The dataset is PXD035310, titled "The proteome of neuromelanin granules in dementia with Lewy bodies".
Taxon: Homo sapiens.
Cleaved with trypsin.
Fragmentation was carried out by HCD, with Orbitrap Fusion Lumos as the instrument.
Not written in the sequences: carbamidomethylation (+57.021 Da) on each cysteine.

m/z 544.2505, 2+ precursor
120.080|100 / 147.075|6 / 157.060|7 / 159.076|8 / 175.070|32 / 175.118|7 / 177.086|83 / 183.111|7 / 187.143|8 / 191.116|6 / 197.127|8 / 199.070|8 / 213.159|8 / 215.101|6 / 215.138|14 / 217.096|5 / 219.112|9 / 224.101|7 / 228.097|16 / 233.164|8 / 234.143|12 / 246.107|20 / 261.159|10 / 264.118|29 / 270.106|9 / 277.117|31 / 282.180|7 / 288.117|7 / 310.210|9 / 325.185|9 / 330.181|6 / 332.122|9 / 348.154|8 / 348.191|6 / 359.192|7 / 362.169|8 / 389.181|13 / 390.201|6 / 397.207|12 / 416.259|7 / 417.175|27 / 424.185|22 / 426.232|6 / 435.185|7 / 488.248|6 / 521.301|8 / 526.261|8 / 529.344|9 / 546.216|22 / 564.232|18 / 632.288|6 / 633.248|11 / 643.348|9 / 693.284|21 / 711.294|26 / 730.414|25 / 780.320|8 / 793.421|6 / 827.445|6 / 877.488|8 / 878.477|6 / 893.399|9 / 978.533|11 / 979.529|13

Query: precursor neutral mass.
Neutral mass: 1086.486 Da; formula: (m/z − 1.00728) × 2.

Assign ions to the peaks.
y2 (177.086); y3 (264.118); b3 (288.117); b4 (435.185); b5 (564.232); b6 (711.294); y2-H2O (159.076); y3-H2O (246.107); y4-H2O (359.192); b2-H2O (199.070); b3-H2O (270.106); b4-H2O (417.175); b5-H2O (546.216); b6-H2O (693.284); b8-H2O (893.399); int SS-CO (147.075); int SS-H2O (157.060); int SS (175.070); int AF-CO (191.116); int AF (219.112); int FL-CO (233.164); int FL (261.159); int FE (277.117); int FLS-H2O (330.181); int AFE (348.154); int FLS (348.191); int EFL (390.201); int FEF (424.185); F immonium (120.080)

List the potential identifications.
ESAFEFLSSA 0.99

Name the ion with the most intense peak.
Ion: F immonium. m/z: 120.080. Corresponds to the immonium ion of phenylalanine.

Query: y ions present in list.
y2 and y3.